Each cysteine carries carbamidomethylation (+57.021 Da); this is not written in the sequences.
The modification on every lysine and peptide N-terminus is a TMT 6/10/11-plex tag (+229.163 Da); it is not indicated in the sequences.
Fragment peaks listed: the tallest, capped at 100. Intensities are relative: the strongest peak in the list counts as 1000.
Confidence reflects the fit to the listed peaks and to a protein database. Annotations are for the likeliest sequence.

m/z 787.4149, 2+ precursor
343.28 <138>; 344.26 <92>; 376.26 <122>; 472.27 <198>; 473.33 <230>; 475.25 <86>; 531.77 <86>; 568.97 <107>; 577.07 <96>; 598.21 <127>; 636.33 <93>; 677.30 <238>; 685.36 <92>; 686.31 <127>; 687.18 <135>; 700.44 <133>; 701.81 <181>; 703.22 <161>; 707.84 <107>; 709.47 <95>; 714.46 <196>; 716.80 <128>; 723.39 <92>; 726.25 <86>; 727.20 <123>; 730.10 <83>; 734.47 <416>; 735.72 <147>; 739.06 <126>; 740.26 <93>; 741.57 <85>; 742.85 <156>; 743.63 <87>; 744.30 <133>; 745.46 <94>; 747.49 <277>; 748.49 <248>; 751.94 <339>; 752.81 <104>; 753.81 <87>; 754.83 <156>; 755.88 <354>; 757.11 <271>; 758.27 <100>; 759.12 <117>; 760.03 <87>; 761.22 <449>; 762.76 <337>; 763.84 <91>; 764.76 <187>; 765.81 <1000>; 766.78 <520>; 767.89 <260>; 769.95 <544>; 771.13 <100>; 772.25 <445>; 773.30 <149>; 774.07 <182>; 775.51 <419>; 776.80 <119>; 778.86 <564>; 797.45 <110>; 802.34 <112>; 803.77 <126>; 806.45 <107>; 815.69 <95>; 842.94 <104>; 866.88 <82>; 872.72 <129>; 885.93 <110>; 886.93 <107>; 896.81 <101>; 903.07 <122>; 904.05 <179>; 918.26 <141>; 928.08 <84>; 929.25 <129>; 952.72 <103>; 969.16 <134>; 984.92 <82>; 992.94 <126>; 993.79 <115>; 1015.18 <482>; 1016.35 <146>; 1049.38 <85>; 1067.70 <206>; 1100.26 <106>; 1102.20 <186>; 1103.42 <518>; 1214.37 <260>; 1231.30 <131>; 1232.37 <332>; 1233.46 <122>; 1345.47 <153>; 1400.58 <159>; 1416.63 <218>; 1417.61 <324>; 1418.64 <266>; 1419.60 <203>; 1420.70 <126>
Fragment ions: 772.25 y5+, 1015.18 y8+ +SGV, 343.28 b1+ +I, 472.27 b2+ +E, 802.34 b6+, 685.36 b5-H2O+, 773.30 y5+ iso1, 1016.35 y8+ iso1
First choice: IESSGVTYFWR
Assignment confidence: 90%
Mods: only the fixed ones; Monoisotopic mass: 1572.8139 Da; Intensity explained: 9%; Bonds covered: 4 of 10; Organism: Homo sapiens

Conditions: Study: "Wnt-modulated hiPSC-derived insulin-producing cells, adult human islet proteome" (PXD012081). Sample organism: Homo sapiens. Conditions of this sample: run type: fraction series; material: hiPSC-derived pancreatic endocrine cells and adult pancreatic islets (mixed in TMT pool); extract: basic pH reversed-phase peptide fraction. Digestion: trypsin. The spectra come from Orbitrap Fusion, and fragmentation was by CID. Expect fragment mass errors of up to 0.5 m/z.